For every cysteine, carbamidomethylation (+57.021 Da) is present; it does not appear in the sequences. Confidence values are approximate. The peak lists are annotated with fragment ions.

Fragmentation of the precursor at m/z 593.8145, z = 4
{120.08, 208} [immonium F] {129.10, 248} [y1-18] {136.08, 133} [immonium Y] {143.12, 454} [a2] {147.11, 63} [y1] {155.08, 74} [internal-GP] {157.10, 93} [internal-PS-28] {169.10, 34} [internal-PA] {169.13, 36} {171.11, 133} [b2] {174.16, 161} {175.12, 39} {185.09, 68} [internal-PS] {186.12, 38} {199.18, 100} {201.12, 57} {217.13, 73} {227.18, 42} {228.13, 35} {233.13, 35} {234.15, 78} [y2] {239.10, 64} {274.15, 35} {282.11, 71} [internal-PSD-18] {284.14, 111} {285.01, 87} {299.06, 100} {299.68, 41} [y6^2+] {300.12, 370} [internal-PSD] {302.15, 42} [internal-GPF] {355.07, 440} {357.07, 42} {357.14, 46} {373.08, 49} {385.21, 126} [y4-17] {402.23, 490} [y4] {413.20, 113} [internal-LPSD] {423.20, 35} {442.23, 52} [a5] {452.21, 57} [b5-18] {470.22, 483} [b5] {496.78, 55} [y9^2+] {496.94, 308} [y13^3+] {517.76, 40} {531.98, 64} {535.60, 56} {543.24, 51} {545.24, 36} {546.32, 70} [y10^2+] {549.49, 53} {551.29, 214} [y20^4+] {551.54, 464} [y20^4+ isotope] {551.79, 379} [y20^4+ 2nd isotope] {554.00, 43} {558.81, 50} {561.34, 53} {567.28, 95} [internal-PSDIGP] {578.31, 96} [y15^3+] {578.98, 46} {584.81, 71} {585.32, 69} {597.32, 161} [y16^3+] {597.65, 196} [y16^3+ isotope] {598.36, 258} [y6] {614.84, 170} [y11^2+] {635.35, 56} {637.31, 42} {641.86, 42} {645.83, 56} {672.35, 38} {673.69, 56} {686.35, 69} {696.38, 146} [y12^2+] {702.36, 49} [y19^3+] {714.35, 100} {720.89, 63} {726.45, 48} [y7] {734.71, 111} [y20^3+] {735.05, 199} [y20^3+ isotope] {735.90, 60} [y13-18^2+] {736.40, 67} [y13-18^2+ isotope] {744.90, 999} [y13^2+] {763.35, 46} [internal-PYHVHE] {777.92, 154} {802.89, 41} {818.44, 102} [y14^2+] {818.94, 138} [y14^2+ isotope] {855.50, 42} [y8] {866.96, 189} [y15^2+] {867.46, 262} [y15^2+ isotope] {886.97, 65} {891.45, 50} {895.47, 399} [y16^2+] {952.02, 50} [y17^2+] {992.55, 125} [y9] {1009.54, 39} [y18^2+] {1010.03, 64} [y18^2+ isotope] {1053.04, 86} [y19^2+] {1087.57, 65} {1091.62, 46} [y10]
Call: GLPSDIGPFPYHVHEKPVPASK (99%)
Elemental formula: C111H166N28O30 | Error: -1.5 ppm | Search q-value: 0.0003 | Source protein: Cell surface Cu-only superoxide dismutase 5 (SOD5, Q5AD07) | Organism: Candida albicans | Observed mass: 2371.229 Da

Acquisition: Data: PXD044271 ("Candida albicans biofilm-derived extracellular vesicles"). The sample was taken from Candida albicans. Sample conditions: strain: SC5314; material: biofilm-derived extracellular vesicles; medium: RPMI 1640 with HEPES; time: 48 h biofilm growth. Proteolytic enzyme: trypsin. These spectra were measured on Q Exactive HF.